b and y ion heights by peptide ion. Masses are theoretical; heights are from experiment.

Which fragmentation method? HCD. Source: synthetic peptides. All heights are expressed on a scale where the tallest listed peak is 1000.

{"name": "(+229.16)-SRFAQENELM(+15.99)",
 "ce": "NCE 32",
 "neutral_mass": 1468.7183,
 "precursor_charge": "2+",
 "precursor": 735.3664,
 "mz": [166.053, 279.137, 317.202, 410.237, 473.303, 474.759, 531.780, 596.301, 620.372, 652.843, 691.409, 819.467, 948.510, 1062.553, 1191.596, 1304.680],
 "y": [190, 90, 10, 30, 30, 120, 190, 1000, 10, 440, 30, 40, 80, 80, 230, 50],
 "assignment": ["y1", "y2", "b1", "b5^2", "b2", "b6^2", "b7^2", "b8^2", "b3", "b9^2", "b4", "b5", "b6", "b7", "b8", "b9"]}

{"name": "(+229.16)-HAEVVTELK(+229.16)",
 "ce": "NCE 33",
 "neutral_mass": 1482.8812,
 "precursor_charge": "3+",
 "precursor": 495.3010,
 "mz": [219.637, 245.184, 284.158, 333.692, 360.229, 367.229, 376.276, 383.226, 433.750, 438.266, 489.360, 498.272, 567.309, 618.402, 666.377, 719.450, 765.446, 818.518, 866.493, 995.536],
 "y": [10, 20, 440, 670, 60, 80, 1000, 100, 130, 90, 910, 40, 710, 440, 910, 720, 280, 60, 30, 50],
 "assignment": ["b2^2", "y2^2", "b3^2", "b4^2", "y4^2", "b1", "y1", "b5^2", "b6^2", "b2", "y2", "b7^2", "b3", "y3", "b4", "y4", "b5", "y5", "b6", "b7"]}

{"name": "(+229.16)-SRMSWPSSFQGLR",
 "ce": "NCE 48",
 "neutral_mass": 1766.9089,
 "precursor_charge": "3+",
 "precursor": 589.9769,
 "mz": [175.119, 237.155, 288.203, 302.676, 317.202, 345.224, 346.192, 439.231, 473.283, 487.758, 531.274, 574.790, 604.344, 620.352, 691.376, 707.383, 794.416, 877.455, 891.468, 1061.540],
 "y": [1000, 410, 70, 50, 170, 140, 120, 190, 130, 90, 170, 190, 30, 110, 80, 160, 320, 60, 350, 30],
 "assignment": ["y1", "b2^2", "y2", "b3^2", "b1", "y3", "b4^2", "b5^2", "y4", "b6^2", "b7^2", "b8^2", "b3", "y5", "b4", "y6", "y7", "b5", "y8", "b7"]}

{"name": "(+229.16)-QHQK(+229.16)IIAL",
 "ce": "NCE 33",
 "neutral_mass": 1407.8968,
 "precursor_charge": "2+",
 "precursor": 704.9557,
 "mz": [358.229, 490.806, 495.288, 526.345, 547.348, 603.890, 623.346, 639.408, 786.565, 914.624, 1051.682],
 "y": [290, 380, 110, 60, 790, 1000, 90, 630, 70, 70, 130],
 "assignment": ["b1", "b4^2", "b2", "y7^2", "b5^2", "b6^2", "b3", "b7^2", "y5", "y6", "y7"]}

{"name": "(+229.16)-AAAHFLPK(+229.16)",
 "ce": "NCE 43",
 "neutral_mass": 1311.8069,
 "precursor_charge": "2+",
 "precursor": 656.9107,
 "mz": [290.674, 301.207, 372.244, 376.276, 435.774, 443.282, 473.328, 580.340, 586.413, 727.409, 733.481, 840.493, 870.540],
 "y": [60, 320, 450, 250, 10, 600, 1000, 550, 130, 280, 60, 90, 40],
 "assignment": ["b4^2", "b1", "b2", "y1", "y5^2", "b3", "y2", "b4", "y3", "b5", "y4", "b6", "y5"]}

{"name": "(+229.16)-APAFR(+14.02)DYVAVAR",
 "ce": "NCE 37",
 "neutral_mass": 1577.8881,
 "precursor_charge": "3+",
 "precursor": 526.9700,
 "mz": [175.119, 246.156, 301.207, 345.224, 393.745, 398.260, 416.262, 451.258, 469.297, 482.272, 515.330, 532.790, 555.806, 582.324, 591.325, 616.366, 617.843, 639.851, 667.377, 678.393, 702.896, 793.420, 1234.678],
 "y": [1000, 70, 480, 100, 80, 30, 400, 350, 440, 120, 310, 210, 20, 300, 20, 250, 890, 400, 450, 340, 270, 310, 20],
 "assignment": ["y1", "y2", "b1", "y3", "b5^2", "b2", "y4", "b6^2", "b3", "y8^2", "y5", "b7^2", "y9^2", "b8^2", "y10^2", "b4", "b9^2", "y11^2", "b10^2", "y6", "b11^2", "y7", "b9"]}

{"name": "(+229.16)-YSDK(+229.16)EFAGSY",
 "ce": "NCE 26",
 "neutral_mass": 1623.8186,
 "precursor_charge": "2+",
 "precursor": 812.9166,
 "mz": [182.081, 269.113, 326.135, 393.234, 480.266, 541.300, 544.240, 595.292, 614.834, 650.353, 678.864, 722.380, 952.550, 1030.541, 1228.661, 1232.600, 1299.698],
 "y": [20, 30, 10, 160, 50, 420, 20, 720, 590, 1000, 600, 990, 20, 590, 30, 210, 20],
 "assignment": ["y1", "y2", "y3", "b1", "b2", "b5^2", "y5", "b3", "b6^2", "b7^2", "b8^2", "b9^2", "b4", "y7", "b6", "y9", "b7"]}

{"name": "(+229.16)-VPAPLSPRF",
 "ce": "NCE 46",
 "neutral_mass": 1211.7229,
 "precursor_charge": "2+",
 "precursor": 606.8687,
 "mz": [166.086, 322.187, 329.239, 419.240, 426.291, 497.328, 506.272, 594.381, 619.356, 707.465, 716.409, 787.446, 794.497, 884.499],
 "y": [50, 30, 940, 250, 120, 1000, 150, 50, 140, 140, 320, 120, 50, 920],
 "assignment": ["y1", "y2", "b1", "y3", "b2", "b3", "y4", "b4", "y5", "b5", "y6", "y7", "b6", "y8"]}

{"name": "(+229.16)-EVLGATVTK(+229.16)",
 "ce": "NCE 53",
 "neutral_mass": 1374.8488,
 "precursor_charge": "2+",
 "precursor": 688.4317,
 "mz": [359.213, 376.276, 458.281, 477.323, 571.365, 576.392, 628.387, 677.440, 699.424, 800.472],
 "y": [1000, 100, 290, 90, 100, 20, 170, 10, 60, 10],
 "assignment": ["b1", "y1", "b2", "y2", "b3", "y3", "b4", "y4", "b5", "b6"]}

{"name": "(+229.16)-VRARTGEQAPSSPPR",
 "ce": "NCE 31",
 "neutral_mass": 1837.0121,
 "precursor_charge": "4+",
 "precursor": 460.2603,
 "mz": [175.119, 185.116, 228.632, 243.174, 272.172, 320.674, 333.868, 369.224, 376.554, 400.233, 432.584, 456.257, 461.595, 490.606, 500.298, 543.289, 555.307, 564.328, 599.846, 640.341, 691.889, 711.378, 735.405],
 "y": [70, 70, 20, 20, 80, 590, 180, 330, 860, 1000, 200, 730, 220, 110, 230, 590, 30, 680, 790, 940, 80, 50, 50],
 "assignment": ["y1", "y3^2", "y4^2", "b2^2", "y2", "y6^2", "b7^3", "y3", "b8^3", "b9^3", "b10^3", "y4", "b11^3", "b12^3", "b7^2", "y5", "b14^3", "b8^2", "b9^2", "y6", "b11^2", "y7", "b12^2"]}

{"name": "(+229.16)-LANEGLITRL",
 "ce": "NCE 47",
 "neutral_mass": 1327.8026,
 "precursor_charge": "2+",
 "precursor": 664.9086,
 "mz": [132.102, 288.203, 343.254, 389.251, 414.291, 502.335, 528.334, 599.361, 615.419, 657.377, 672.440, 714.398, 801.483, 827.482, 915.526, 940.567, 986.563],
 "y": [30, 110, 590, 140, 380, 70, 460, 20, 20, 300, 220, 1000, 30, 380, 40, 30, 160],
 "assignment": ["y1", "y2", "b1", "y3", "b2", "y4", "b3", "b9^2", "y5", "b4", "y6", "b5", "y7", "b6", "y8", "b7", "y9"]}

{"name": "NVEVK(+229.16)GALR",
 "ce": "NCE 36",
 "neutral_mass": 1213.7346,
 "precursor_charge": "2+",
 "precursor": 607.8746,
 "mz": [175.119, 214.119, 288.203, 343.161, 416.262, 436.798, 501.319, 550.853, 773.519, 799.488, 856.509, 872.588, 927.546, 1001.630],
 "y": [1000, 190, 50, 80, 60, 310, 160, 100, 60, 70, 50, 50, 150, 140],
 "assignment": ["y1", "b2", "y2", "b3", "y4", "y6^2", "y7^2", "y8^2", "y5", "b5", "b6", "y6", "b7", "y7"]}

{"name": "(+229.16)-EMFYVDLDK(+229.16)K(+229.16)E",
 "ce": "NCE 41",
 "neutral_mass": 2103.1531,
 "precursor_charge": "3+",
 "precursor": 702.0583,
 "mz": [359.213, 431.792, 489.305, 490.253, 505.318, 545.847, 603.361, 637.322, 652.895, 734.427, 800.385, 807.961, 862.576, 873.481, 899.453, 977.603, 1014.480, 1090.687, 1205.714, 1242.591],
 "y": [1000, 860, 30, 690, 240, 550, 50, 680, 70, 70, 490, 80, 130, 120, 180, 90, 430, 90, 150, 190],
 "assignment": ["b1", "y3^2", "y4^2", "b2", "y2", "y5^2", "y6^2", "b3", "y7^2", "y8^2", "b4", "y9^2", "y3", "y10^2", "b5", "y4", "b6", "y5", "y6", "b8"]}